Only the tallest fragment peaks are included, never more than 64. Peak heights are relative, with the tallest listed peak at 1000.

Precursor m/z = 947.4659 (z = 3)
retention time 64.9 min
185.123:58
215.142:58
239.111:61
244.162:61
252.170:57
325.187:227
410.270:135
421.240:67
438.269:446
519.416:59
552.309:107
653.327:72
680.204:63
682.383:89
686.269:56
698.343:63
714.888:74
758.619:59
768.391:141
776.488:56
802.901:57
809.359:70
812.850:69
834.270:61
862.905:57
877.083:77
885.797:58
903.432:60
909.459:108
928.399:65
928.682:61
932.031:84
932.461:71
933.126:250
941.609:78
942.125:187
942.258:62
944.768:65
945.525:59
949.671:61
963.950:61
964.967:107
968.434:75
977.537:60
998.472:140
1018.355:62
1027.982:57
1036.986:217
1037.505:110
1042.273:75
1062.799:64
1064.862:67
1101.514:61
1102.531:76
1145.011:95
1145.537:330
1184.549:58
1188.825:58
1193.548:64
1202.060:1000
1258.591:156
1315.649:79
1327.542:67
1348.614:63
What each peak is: 682.383 (y6); 653.327 (y11(2+)); 802.901 (y13(2+) +WL); 1036.986 (y17(2+)); 1101.514 (y18(2+) +E); 1145.011 (y19(2+) +S); 1202.060 (y20(2+) +N); 1258.591 (y21(2+) +I); 325.187 (b3 +(+57.02)-GPL); 438.269 (b4 +I); 552.309 (b5 +N); 768.391 (b7 +SE); 1027.982 (y17-H2O(2+)); 1193.548 (y20-NH3(2+))
Plausible peptides: {"(+57.02)-GPLINSEFYTGWLDHWGQPHSTIK": "tentative"}

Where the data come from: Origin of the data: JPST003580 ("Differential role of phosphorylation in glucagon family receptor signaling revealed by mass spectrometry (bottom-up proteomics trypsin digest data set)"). The sample is from Homo sapiens. The study asks which C-terminal tail residues of glucagon-family class B1 GPCRs (GCGR, GIPR, GLP-1R) become phosphorylated after agonist stimulation. In this bottom-up dataset, HEK293-derived cells transiently expressing FLAG-tagged GCGR or GIPR were stimulated for 10 min with 1 µM native peptide agonist or DMSO vehicle. In a further GCGR experiment, cells were treated with a biotinylated agonist or antagonist and the receptor was enriched on streptavidin. Receptors were immunoprecipitated or enriched and digested with trypsin for phosphopeptide quantification. Sample details: strain: FreeStyle 293-F; material: cells; treatment: glucagon (1-29); dose: 1 µM; time: 10 min. Peptides were produced with trypsin as the protease.